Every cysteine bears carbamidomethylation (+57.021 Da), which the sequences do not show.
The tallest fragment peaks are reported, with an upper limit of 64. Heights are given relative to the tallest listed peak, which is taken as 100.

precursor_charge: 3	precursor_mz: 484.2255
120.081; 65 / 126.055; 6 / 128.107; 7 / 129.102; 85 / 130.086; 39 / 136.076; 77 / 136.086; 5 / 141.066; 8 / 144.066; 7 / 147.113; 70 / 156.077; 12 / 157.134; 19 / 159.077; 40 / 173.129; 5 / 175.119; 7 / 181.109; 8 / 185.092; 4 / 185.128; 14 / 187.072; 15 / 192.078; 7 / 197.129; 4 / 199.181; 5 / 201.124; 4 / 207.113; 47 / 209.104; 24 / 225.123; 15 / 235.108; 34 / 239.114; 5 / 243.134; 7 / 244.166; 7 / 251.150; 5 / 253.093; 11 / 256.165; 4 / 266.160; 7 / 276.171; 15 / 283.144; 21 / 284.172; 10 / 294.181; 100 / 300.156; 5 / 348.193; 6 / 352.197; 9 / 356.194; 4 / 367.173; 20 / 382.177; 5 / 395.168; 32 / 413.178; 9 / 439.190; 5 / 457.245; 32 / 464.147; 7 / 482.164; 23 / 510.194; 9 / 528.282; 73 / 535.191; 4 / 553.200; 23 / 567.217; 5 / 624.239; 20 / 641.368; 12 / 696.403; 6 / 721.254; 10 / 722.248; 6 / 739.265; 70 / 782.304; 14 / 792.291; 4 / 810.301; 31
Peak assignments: {"120.081": "immonium F", "129.102": "y1-18", "130.086": "y1-17", "136.076": "immonium Y", "147.113": "y1", "157.134": "int. AI-28", "159.077": "a2", "181.109": "int. AH-28", "185.128": "int. AI", "187.072": "b2", "207.113": "int. AY-28", "209.104": "int. AH", "235.108": "int. AY", "253.093": "int. HD", "256.165": "int. AIA", "276.171": "y2-18", "294.181": "y2", "300.156": "int. DAI", "348.193": "y6-17(2+)", "367.173": "a4", "382.177": "int. AYF", "395.168": "b4", "457.245": "y3", "510.194": "b5", "528.282": "y4", "567.217": "b6", "624.239": "b7", "641.368": "y5", "721.254": "b8-18", "739.265": "b8", "782.304": "a9", "792.291": "b9-18", "810.301": "b9"}
ID: DAAHDGGDAIAYFK (99%)
Matched intensity: 80%
Bond coverage: 11 of 13
Protein match: Flagellar filament outer layer protein (flaA, Q73M00)
Taxon: Treponema denticola
Measured neutral mass: 1449.655 Da
Order not fixed by the main ion series: D1-A2, A3-H4

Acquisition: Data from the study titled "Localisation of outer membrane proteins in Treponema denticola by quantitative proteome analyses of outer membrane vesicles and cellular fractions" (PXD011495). The sample under study is from Treponema denticola ATCC 35405. The sample: strain: ATCC 35405. Proteins were digested with trypsin. Instrument: Q Exactive (fragmentation by HCD).